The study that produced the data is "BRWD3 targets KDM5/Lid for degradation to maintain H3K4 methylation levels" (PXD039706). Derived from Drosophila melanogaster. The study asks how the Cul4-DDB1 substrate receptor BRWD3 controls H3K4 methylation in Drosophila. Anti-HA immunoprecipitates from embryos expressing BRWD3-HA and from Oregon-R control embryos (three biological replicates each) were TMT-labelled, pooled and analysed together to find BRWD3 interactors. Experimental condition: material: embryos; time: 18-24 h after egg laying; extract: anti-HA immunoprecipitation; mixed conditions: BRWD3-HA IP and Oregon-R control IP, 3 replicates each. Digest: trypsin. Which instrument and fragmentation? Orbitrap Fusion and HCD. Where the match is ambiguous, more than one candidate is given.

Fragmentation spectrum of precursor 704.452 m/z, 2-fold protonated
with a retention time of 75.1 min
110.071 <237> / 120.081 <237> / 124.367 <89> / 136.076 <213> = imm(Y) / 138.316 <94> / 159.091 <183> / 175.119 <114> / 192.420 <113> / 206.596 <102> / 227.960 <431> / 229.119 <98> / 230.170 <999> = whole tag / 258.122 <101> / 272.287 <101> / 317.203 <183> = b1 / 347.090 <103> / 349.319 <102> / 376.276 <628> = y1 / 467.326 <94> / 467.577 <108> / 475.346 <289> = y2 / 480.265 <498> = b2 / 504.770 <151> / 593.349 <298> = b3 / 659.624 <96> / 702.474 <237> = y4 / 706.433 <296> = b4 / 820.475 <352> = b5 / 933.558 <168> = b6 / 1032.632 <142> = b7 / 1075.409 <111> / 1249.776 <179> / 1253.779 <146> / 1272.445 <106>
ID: [TMT6plex]-SYILNIVK[TMT6plex]
Reliability: 99%
Modified residues: a TMT 6/10/11-plex tag on the N-terminus and a TMT 6/10/11-plex tag on K8
Formula: C61[13C]8H116N12[15N]2O16
Matched intensity: 58%
Cleavages seen: 7 of 7
Protein match: T-complex protein 1 subunit delta (CCT4, Q9VK69)
Protein positions: 275-282
Taxon: Drosophila melanogaster